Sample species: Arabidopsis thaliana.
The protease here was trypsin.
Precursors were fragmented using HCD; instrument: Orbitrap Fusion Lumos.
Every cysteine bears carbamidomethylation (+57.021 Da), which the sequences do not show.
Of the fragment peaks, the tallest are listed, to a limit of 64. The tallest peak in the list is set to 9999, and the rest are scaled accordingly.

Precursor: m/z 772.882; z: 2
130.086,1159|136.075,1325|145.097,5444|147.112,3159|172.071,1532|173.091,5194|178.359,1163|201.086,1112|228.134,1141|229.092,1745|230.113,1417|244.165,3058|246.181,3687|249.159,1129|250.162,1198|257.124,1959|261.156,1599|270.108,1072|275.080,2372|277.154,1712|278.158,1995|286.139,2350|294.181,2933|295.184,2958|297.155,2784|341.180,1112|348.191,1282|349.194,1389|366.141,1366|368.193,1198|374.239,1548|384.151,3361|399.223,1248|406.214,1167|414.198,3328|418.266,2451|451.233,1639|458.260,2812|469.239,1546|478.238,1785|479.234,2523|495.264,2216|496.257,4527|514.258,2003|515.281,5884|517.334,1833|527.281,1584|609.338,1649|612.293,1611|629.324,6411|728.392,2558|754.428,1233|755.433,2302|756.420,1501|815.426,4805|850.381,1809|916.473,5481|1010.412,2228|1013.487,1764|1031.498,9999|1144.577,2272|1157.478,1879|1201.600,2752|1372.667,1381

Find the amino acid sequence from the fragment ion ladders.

Precursor: m/z 772.882; charge: 2+; neutral mass: 1543.749 Da.

We read the y series from the C-terminus, starting from water plus a proton (19.018):
y1 147.112: +128.094 = K
y2 246.181: +99.069 = V
y4 458.260: +212.079 = a gap that fits D + P (order open)
y5 515.281: +57.021 = G
y6 629.324: +114.043 = N
y7 728.392: +99.068 = V
y8 815.426: +87.034 = S
y9 916.473: +101.047 = T
y10 1031.498: +115.025 = D
y11 1144.577: +113.079 = L/I
y12 1201.600: +57.023 = G
y14 1372.667: +171.067 = a gap that fits G + N (order open)
The gap from the last y ion to the whole peptide (MH+) is 172.09, which corresponds to a gap that fits A + T (order open)

b series (read from the N-terminus; start 1.007, a proton):
b2 173.091: +172.084 = a gap that fits A + T (order open)
b3 230.113: +57.022 = G
b 514.258: +284.145 = a gap that fits F + H, or Q + R (order open)

Across the two ladders, b 230.113 to the complement of y 1201.600: 114.05 = N

Reading, N- to C-terminus: <172.084>GNGLDTSVNG<212.079>VK (unresolved stretches are given as masses). Read L as L or I.

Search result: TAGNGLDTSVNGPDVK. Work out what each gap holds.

172.084 Da is TA, whose residues add up to 172.085.
212.079 Da is PD, whose residues add up to 212.080.
Total: 1543.748 Da calculated, 1543.749 Da from the precursor.

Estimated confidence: 0.99
Fragment assignments: 130.086: y1-NH3, 145.097: a2, 147.112: y1, 172.071: internal-GN, 173.091: b2, 229.092: internal-GNG, 230.113: b3, 246.181: y2, 270.108: internal-GPD, 286.139: internal-GLD, 368.193: internal-VNGP, 384.151: b5-NH3, 458.260: y4, 514.258: b6, 515.281: y5, 612.293: y6-NH3, 629.324: y6, 728.392: y7, 815.426: y8, 916.473: y9, 1013.487: y10-H2O, 1031.498: y10, 1144.577: y11, 1201.600: y12, 1372.667: y14